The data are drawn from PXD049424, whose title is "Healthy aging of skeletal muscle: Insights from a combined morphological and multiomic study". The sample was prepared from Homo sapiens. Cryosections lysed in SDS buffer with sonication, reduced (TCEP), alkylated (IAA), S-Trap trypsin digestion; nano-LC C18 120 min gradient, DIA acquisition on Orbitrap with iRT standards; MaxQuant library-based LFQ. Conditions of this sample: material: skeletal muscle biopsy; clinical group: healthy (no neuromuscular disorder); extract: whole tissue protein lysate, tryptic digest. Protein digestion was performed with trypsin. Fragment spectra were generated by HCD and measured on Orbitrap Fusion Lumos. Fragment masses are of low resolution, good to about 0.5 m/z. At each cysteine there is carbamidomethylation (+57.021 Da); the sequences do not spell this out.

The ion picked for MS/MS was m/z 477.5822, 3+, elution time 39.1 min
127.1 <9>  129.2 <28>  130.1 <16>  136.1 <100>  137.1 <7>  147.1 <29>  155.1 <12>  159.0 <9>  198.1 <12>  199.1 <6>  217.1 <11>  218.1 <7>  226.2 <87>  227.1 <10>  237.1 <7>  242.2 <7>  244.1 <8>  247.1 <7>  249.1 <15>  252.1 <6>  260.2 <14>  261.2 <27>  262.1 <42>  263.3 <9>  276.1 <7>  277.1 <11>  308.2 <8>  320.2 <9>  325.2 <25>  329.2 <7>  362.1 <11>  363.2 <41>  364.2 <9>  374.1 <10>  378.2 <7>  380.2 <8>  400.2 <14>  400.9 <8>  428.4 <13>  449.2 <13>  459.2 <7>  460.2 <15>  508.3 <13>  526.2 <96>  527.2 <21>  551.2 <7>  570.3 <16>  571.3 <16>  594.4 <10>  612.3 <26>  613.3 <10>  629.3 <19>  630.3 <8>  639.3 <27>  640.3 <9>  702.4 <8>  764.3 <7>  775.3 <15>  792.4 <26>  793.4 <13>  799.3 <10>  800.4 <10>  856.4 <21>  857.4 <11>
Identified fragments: 147.1: y1 +K, 262.1: y2 +D, 363.2: y3 +T, 526.2: y4 +Y, 639.3: y5 +L, 320.2: y5(2+), 242.2: b2 +KL, 428.4: b3 +W, 629.3: b5 +SN, 792.4: b6 +Y, 244.1: y2-H2O, 136.1: immonium Y, 159.0: immonium W, 364.2: y3+i, 527.2: y4+i, 630.3: b5+i, 640.3: y5+i, 793.4: b6+i
Shortlist:
1. KLWSNYLYTDK | 99%
PTMs: none; Calculated mass: 1429.7242 Da; Mass error: +0.4 ppm; Explained intensity: 44%; Bonds covered: 8 of 10; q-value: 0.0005; Measured neutral mass: 1429.725 Da